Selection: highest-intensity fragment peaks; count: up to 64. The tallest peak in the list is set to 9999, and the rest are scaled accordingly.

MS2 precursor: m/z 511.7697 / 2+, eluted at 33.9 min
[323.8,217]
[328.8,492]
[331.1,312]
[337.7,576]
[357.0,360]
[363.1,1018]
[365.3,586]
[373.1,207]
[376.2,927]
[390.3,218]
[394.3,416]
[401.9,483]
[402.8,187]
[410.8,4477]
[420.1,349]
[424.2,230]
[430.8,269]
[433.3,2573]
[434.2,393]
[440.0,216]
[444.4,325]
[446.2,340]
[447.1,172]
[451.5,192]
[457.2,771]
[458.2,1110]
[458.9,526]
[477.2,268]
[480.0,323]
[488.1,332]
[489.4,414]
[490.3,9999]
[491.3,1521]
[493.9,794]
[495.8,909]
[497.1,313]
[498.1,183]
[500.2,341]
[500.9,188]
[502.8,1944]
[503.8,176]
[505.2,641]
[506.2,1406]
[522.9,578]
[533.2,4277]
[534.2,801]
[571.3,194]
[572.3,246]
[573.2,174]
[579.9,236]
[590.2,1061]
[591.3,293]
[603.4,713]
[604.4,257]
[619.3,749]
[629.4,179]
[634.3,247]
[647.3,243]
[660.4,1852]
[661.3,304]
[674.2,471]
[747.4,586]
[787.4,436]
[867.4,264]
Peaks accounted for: 376.2 (y1 +K[TMT6plex]), 433.3 (y2 +G), 490.3 (y3 +G), 603.4 (y4 +L), 660.4 (y5 +G), 410.8 (y6++ +C[Carbamidomethyl]), 363.1 (b3 +MAC[Carbamidomethyl]), 420.1 (b4 +G), 533.2 (b5 +L), 590.2 (b6 +G), 647.3 (b7 +G), 505.2 (a5), 502.8 (p-H2O++), 434.2 (y2 iso1), 491.3 (y3 iso1), 534.2 (b5 iso1), 591.3 (b6 iso1), 604.4 (y4 iso1), 661.3 (y5 iso1)
Putative IDs:
1. MAC[Carbamidomethyl]GLGGK[TMT6plex]: confident, 99%
Mods: carbamidomethylation on C3 and a TMT 6/10/11-plex tag on K8
Formula: C39[13C]4H76N11[15N]O12S2
Calculated mass: 1021.5252 Da
Precursor mass error: -0.3 ppm
Share of listed intensity explained: 65%
Order taken from the database: M1-A2

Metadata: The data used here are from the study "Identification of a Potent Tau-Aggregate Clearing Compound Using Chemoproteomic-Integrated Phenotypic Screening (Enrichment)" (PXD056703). The sample comes from Homo sapiens. Conditions of this sample: strain: SH-SY5Y; material: cell lysate; extract: streptavidin enrichment of probe-labelled proteins. The peptides result from digestion with trypsin. Spectra from Orbitrap Fusion Lumos, fragmentation method CID. Fragment tolerance: 0.5 m/z.